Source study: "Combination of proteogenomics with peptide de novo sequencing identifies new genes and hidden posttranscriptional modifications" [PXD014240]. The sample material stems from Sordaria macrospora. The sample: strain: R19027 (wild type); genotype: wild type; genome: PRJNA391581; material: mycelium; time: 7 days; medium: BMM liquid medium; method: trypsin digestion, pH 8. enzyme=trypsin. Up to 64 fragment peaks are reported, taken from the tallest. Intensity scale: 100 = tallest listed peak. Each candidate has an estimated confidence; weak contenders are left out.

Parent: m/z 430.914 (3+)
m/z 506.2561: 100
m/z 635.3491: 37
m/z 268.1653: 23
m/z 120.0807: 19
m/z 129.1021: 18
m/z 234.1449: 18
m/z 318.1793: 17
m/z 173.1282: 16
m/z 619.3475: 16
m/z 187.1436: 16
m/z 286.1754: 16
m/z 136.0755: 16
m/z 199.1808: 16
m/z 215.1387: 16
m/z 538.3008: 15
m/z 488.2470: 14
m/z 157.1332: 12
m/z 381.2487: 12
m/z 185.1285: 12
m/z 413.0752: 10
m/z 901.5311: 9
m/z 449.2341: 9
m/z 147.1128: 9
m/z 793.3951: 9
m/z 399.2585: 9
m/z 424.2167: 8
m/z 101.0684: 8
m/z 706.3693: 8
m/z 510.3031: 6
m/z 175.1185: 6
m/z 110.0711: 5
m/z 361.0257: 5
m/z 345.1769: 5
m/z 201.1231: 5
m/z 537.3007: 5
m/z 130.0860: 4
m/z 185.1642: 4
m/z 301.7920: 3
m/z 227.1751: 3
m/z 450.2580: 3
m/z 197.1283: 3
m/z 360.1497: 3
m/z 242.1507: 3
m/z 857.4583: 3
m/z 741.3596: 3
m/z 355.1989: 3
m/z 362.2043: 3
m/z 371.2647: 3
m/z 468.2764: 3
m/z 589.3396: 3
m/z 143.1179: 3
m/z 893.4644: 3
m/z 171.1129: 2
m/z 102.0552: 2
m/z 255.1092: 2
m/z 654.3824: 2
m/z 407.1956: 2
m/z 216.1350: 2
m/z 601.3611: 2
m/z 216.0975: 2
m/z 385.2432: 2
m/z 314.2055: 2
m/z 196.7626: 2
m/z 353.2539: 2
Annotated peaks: y1 +K at 147.1128, y2 +S at 234.1449, y3 +Q at 362.2043, y4 +S at 449.2341, y5 +G at 506.2561, y6 +I at 619.3475, y7 +S at 706.3693, y8 +S at 793.3951, b2 +LA at 185.1285, b3 +T at 286.1754, b4 +L at 399.2585, y1-H2O at 129.1021, y1-NH3 at 130.0860, y2-H2O at 216.1350, y3-NH3 at 345.1769, y5-H2O at 488.2470, b3-H2O at 268.1653, b4-H2O at 381.2487, b7-H2O at 654.3824, a2 at 157.1332, a4 at 371.2647, int(IG-CO) at 143.1179, int(IG) at 171.1129, int(SI-CO) at 173.1282, int(TL-CO) at 187.1436, int(TL-H2O) at 197.1283, int(SI) at 201.1231, int(TL) at 215.1387, int(SQ) at 216.0975, int(TLV) at 314.2055, int(GSQS) at 360.1497, int(ATLV) at 385.2432
Best match: LATLVSSIGSQSK
Certainty: very strong
Other contenders: none close
Formula: C55H99N15O20
Calculated mass: 1289.7191 Da
Source protein: Peptidase S59 domain-containing protein (SMACR_03414, A0A8S8ZGR2)
Organism: Sordaria macrospora
Measured neutral mass: 1289.720 Da